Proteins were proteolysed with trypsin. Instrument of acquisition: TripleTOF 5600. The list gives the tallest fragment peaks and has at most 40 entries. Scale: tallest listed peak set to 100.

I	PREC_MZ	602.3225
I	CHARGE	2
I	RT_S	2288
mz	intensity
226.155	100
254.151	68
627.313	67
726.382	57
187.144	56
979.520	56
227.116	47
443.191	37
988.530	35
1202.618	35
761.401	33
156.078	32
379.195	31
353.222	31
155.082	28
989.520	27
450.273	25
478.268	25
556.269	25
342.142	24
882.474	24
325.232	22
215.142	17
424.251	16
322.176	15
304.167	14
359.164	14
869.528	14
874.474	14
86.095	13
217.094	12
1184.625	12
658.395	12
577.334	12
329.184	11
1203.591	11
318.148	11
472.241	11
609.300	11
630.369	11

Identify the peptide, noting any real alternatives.
[-17.0265]-QLPGVVALTDAH
Estimated probability: 0.99

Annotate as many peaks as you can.
86.10 immonium L/I; 155.08 internal PG; 156.08 y1; 187.14 internal LT-CO; 215.14 internal LT; 227.12 y2; 254.15 internal PGV; 304.17 b3-H2O; 322.18 b3; 342.14 y3; 353.22 internal PGVV; 379.20 b4; 443.19 y4; 450.27 a5; 478.27 b5; 556.27 y5; 577.33 b6; 609.30 y6-H2O; 627.31 y6; 630.37 b7-H2O; 726.38 y7; 882.47 y9; 979.52 y10